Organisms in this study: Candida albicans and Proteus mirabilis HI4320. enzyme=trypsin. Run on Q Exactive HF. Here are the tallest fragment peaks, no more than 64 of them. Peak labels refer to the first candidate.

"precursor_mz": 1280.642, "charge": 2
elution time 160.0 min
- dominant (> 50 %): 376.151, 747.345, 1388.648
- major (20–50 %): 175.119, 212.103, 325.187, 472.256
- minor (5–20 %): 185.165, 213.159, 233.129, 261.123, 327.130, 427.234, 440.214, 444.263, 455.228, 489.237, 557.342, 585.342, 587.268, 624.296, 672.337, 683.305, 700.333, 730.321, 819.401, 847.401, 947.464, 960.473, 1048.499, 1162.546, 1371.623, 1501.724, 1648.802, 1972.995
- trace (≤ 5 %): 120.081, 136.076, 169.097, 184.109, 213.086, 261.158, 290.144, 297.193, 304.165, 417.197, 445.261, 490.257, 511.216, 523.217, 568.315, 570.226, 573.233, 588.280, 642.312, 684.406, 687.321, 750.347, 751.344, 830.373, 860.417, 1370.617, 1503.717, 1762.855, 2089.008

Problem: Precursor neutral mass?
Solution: 2559.269 Da, where the mass equals 2 times (m/z − 1.00728).

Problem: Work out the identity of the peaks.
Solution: 120.08 imm(F), 136.08 imm(Y), 175.12 y1, 184.11 internal-PN-CO, 185.17 a2, 212.10 internal-PN, 213.09 internal-DP, 213.16 b2, 233.13 internal-PY-CO, 261.12 internal-PY, 261.16 internal-LF, 290.14 y2, 325.19 internal-PNL, 327.13 internal-DPN, 376.15 internal-PYD, 440.21 internal-DPNL, 472.26 y4-H2O, 490.26 y4, 573.23 internal-PC[Carbamidomethyl]SLD, 585.34 internal-PNLFI, 642.31 internal-PENTSI, 700.33 internal-PYDPNL, 730.32 y6-NH3, 747.35 y6, 860.42 y7, 947.46 y8, 1048.50 y9, 1162.55 y10, 1370.62 y12-H2O, 1371.62 y12-NH3, 1388.65 y12, 1501.72 y13, 1648.80 y14, 1973.00 y17

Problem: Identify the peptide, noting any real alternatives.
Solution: VLPYDPNLFIPENTSIPC[Carbamidomethyl]SLDR, confident

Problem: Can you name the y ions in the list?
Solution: y1, y2, y4, y6, y7, y8, y9, y10, y12, y13, y14 and y17.

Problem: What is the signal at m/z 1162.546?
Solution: m/z 1162.546 is assigned as y10, that is, the last 10 residues (NTSIPCSLDR), charge 1+.

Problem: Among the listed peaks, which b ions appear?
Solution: b2.